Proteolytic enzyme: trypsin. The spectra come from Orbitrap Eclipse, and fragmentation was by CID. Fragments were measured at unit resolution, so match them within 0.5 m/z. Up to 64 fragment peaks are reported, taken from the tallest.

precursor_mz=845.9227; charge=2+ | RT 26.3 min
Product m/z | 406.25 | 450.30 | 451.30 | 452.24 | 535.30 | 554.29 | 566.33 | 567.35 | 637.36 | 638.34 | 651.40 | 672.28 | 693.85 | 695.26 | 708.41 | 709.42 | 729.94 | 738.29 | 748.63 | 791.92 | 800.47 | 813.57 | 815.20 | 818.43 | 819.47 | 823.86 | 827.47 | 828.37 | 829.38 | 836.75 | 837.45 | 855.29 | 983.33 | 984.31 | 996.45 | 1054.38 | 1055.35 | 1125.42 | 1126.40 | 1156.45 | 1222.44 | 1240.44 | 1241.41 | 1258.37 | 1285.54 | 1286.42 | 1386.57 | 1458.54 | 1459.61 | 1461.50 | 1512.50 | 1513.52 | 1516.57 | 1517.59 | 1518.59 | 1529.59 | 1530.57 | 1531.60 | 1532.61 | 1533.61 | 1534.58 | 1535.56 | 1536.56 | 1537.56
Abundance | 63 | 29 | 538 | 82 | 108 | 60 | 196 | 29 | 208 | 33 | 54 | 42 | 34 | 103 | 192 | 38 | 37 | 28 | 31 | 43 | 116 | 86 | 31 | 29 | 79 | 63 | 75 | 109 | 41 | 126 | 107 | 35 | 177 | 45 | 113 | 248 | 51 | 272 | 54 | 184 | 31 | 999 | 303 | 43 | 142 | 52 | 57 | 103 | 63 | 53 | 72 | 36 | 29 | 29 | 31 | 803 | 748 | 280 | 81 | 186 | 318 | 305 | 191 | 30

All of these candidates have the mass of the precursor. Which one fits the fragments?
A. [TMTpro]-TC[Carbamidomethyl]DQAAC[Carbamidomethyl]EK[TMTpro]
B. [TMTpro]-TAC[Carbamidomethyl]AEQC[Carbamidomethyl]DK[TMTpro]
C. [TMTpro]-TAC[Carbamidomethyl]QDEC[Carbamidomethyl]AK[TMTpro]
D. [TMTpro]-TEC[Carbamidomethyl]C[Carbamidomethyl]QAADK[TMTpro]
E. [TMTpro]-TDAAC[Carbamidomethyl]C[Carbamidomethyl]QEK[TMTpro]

D, [TMTpro]-TEC[Carbamidomethyl]C[Carbamidomethyl]QAADK[TMTpro].

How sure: 0.99
Peak assignments:
406.25 → b1
451.30 → y1
452.24 → y1 iso1
535.30 → b2
566.33 → y2
567.35 → y2 iso1
637.36 → y3
638.34 → y3 iso1
695.26 → b3
708.41 → y4
709.42 → y4 iso1
818.43 → y5-H2O
819.47 → y5-NH3
836.75 → parent-H2O++
855.29 → b4
983.33 → b5
984.31 → b5 iso1
996.45 → y6
1054.38 → b6
1055.35 → b6 iso1
1125.42 → b7
1126.40 → b7 iso1
1156.45 → y7
1222.44 → b8-H2O
1240.44 → b8
1241.41 → b8 iso1
1285.54 → y8
1286.42 → y8 iso1